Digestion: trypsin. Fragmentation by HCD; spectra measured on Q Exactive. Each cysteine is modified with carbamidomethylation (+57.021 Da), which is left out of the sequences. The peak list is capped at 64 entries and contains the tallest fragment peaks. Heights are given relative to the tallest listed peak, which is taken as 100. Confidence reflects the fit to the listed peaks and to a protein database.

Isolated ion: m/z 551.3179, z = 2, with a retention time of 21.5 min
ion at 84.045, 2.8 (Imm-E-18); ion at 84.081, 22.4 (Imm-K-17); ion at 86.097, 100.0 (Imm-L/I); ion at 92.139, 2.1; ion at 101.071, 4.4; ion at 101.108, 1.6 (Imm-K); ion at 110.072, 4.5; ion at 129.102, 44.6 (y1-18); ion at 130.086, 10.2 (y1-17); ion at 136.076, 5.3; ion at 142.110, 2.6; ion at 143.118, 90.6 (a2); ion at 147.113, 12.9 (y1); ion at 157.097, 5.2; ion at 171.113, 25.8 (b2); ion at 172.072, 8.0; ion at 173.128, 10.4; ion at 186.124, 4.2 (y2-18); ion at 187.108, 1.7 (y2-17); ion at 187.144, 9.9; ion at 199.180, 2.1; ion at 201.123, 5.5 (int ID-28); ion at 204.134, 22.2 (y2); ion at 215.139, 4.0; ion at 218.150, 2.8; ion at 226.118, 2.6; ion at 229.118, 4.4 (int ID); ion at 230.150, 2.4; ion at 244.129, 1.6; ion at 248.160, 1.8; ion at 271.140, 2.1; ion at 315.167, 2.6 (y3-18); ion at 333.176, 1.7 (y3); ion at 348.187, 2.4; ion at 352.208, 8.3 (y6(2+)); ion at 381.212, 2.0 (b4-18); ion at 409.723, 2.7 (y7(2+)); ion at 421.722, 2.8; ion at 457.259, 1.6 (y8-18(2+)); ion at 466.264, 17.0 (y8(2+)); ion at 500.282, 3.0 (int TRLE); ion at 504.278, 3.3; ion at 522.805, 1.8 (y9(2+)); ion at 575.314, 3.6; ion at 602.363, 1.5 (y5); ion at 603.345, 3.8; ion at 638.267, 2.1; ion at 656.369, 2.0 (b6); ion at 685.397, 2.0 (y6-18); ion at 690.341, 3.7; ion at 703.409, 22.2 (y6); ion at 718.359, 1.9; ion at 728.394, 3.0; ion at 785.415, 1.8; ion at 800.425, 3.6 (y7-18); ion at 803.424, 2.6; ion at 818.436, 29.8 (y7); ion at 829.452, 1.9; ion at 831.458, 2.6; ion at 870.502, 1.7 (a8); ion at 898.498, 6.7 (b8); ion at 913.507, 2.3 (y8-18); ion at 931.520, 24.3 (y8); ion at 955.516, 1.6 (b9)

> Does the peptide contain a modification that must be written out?
No, there is none to report.

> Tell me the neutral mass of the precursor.
Multiplying (m/z − 1.00728) by 2 gives a neutral mass of 1100.621 Da.

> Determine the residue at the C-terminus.
Lysine, written K.

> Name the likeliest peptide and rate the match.
GIIDTRLEGK [secure, 99%]